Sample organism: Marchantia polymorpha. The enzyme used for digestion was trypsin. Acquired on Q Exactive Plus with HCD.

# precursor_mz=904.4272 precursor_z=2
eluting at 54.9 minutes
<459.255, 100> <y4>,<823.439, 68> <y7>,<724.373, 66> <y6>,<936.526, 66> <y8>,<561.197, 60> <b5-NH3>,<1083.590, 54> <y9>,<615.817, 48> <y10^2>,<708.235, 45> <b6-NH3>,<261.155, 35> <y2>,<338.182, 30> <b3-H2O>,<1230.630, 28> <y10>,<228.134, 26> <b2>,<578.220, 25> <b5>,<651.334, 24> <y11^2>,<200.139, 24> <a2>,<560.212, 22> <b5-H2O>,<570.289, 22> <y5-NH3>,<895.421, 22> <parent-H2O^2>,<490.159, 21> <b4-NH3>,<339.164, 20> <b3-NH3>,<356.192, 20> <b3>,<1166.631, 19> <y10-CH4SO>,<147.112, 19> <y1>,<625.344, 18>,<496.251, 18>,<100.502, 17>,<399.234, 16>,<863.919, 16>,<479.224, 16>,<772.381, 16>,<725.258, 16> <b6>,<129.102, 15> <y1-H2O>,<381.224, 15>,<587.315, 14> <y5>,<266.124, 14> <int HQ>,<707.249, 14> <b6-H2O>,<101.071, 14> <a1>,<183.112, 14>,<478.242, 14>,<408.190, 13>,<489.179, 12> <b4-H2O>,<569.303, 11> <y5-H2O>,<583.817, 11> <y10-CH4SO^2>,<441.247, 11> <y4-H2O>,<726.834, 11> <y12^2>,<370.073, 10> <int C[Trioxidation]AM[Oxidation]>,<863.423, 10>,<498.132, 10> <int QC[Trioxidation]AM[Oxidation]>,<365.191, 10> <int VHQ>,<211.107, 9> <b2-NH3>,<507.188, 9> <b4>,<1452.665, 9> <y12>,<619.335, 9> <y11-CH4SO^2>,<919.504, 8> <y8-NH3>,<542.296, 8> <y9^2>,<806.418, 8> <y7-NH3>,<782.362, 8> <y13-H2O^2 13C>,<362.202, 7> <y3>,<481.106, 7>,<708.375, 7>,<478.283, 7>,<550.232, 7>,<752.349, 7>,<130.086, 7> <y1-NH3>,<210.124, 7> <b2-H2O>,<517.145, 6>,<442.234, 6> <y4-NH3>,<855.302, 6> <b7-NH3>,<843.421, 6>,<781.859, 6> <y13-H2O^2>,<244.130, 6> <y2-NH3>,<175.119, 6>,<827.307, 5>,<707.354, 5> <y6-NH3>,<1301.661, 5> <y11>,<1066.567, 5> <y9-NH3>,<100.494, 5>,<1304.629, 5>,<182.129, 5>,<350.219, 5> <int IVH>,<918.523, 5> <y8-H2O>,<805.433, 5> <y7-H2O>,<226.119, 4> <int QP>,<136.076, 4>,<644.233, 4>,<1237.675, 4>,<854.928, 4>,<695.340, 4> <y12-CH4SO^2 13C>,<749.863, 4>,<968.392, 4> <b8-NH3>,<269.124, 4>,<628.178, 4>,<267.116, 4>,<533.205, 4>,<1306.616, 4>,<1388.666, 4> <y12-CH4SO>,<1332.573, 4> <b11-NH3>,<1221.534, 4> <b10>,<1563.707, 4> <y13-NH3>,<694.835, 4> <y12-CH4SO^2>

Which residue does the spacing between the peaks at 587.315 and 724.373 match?
A gap of 137.058 fits histidine (H), residue mass 137.059.

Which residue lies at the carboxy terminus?
Residue: lysine (K).

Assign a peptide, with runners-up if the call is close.
QVQC[Trioxidation]AM[Oxidation]FIVHQPTNK [very likely]

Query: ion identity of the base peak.
The peak at m/z 459.255 is y4: the last 4 residues (PTNK), charge 1+.

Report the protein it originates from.
Ribulose bisphosphate carboxylase small subunit, chloroplastic (RBCS, A0A2R6WBM0), residues 240 to 254.

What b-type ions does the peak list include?
b2, b3, b4, b5, b6 and b10.

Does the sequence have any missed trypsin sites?
No site was missed.